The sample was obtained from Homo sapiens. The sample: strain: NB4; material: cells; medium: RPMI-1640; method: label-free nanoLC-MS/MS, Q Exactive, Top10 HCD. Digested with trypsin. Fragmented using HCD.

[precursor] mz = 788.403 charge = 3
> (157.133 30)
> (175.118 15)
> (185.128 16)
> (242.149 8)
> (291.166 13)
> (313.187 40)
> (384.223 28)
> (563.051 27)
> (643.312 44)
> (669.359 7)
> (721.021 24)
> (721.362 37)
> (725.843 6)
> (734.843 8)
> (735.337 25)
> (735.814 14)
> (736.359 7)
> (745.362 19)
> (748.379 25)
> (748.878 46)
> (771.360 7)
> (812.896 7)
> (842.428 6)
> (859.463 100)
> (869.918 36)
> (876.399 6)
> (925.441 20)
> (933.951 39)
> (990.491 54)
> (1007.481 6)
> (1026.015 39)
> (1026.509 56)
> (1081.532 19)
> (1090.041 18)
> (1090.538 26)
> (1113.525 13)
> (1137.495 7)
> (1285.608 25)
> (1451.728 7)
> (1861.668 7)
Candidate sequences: {"ALQALQNEPIPERSPQNGESGK": "90%"}
Mods: none
Chemical formula: C99H163N31O36
Theoretical neutral mass: 2362.1877 Da
Source protein: Double-stranded RNA-binding protein Staufen homolog 2 (STAU2, Q9NUL3)
Position in protein: 175-196
Peak annotations: y3 (291.166), y12 (1285.608), y12++ (643.312), y14++ (748.379), y15++ (812.896), y16++ (869.918), y17++ (933.951), y18++ (990.491), y19++ (1026.015), y20++ (1090.041), b2 (185.128), b3 (313.187), b4 (384.223), y17-NH3++ (925.441), y20-NH3++ (1081.532), a2 (157.133), internal-LQ (242.149), y19++ M+1 (1026.509), y20++ M+1 (1090.538)